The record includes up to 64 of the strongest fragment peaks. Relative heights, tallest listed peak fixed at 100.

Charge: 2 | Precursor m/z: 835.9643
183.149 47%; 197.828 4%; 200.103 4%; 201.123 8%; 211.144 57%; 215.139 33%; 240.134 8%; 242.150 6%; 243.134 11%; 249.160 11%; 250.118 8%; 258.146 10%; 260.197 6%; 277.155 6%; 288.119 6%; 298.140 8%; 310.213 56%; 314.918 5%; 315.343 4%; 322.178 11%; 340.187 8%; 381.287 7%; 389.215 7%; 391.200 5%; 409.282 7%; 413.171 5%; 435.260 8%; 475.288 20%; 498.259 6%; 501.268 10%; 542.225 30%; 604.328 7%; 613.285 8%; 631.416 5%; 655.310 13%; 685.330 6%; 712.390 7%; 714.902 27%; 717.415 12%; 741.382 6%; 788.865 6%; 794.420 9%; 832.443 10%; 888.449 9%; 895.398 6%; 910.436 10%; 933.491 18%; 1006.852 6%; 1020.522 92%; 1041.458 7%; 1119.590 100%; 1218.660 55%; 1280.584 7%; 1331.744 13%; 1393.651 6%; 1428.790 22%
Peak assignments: y4 475.288, y5 604.328, y6 717.415, y7 832.443, y8 933.491, y9 1020.522, y10 1119.590, y11 1218.660, y12 1331.744, y13 1428.790, y13(2+) 714.902, b2 243.134, b3 340.187, y2-NH3 258.146, b3-H2O 322.178, b4-H2O 435.260, a2 215.139, internal-IP-CO 183.149, internal-SI 201.123, internal-IP 211.144, internal-IQ 242.150, internal-PLV 310.213, internal-PLVV 409.282
Proposed peptide: EIPLVVSTDLESIQK, 99%
Explained intensity: 72%; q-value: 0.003; Neutral mass: 1669.914 Da; Cleavage: one end was not made by the enzyme; Stretches of unproven order: E1-I2, S12-K15

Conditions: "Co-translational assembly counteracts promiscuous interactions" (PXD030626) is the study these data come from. The specimen is from Saccharomyces cerevisiae. Conditions of this sample: material: affinity pull-down eluate. The proteins underwent trypsin digestion. Note that the instrument was Orbitrap Fusion Lumos. Note that fragments of known charge are reported as if singly charged.